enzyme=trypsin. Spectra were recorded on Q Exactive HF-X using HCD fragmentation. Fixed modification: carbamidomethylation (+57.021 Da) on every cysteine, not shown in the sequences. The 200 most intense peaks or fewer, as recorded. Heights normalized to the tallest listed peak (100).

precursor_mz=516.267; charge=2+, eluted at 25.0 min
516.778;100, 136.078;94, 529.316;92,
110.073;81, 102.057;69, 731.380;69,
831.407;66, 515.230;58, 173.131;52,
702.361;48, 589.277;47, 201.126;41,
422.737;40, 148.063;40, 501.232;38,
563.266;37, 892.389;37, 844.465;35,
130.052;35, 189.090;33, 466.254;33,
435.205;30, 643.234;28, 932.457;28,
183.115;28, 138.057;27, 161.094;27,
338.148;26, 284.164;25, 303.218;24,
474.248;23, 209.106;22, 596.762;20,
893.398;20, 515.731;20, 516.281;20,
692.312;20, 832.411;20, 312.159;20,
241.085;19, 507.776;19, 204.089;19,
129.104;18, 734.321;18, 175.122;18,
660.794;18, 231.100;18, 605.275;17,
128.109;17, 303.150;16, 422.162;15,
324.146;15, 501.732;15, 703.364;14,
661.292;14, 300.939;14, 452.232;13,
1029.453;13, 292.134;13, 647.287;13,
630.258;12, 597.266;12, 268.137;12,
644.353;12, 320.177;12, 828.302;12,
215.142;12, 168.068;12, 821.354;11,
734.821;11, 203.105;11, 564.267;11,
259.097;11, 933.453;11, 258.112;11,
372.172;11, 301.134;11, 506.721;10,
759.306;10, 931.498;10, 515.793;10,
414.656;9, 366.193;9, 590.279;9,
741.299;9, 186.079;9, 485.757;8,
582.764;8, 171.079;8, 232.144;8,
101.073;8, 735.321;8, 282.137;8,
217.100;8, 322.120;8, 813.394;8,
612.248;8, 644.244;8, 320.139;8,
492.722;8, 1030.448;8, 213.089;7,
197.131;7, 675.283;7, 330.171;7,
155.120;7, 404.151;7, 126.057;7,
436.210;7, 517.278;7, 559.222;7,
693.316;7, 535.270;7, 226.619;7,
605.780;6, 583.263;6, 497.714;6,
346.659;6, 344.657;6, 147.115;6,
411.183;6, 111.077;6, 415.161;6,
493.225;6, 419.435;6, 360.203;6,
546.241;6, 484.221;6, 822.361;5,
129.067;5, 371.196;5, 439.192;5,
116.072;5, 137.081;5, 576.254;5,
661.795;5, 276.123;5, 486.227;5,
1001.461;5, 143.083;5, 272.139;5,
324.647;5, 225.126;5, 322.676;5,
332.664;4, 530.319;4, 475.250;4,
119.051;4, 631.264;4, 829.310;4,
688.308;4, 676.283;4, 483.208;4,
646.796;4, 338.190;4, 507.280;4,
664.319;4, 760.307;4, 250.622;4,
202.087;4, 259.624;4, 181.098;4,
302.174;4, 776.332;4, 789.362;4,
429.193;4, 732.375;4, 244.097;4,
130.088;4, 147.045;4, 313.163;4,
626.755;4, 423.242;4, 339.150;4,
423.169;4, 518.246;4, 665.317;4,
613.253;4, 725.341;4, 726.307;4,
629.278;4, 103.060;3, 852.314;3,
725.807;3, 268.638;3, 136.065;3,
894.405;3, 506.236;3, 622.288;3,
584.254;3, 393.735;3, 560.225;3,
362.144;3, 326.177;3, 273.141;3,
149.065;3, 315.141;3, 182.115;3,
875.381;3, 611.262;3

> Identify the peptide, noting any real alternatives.
1) VTEIDNQGR (prob. 99%)

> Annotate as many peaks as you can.
101.073 = Q immonium | 102.057 = E immonium | 103.060 = E immonium M+1 | 173.131 = a(2) | 175.122 = y(1) | 183.115 = b(2)-H2O | 201.126 = b(2) | 232.144 = y(2) | 302.174 = a(3) | 312.159 = b(3)-H2O | 313.163 = b(3)-H2O M+1 | 330.171 = b(3) | 360.203 = y(3) | 474.248 = y(4) | 475.250 = y(4) M+1 | 589.277 = y(5) | 590.279 = y(5) M+1 | 702.361 = y(6) | 703.364 = y(6) M+1 | 813.394 = y(7)-H2O | 831.407 = y(7) | 832.411 = y(7) M+1 | 932.457 = y(8) | 933.453 = y(8) M+1

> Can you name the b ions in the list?
b2 and b3.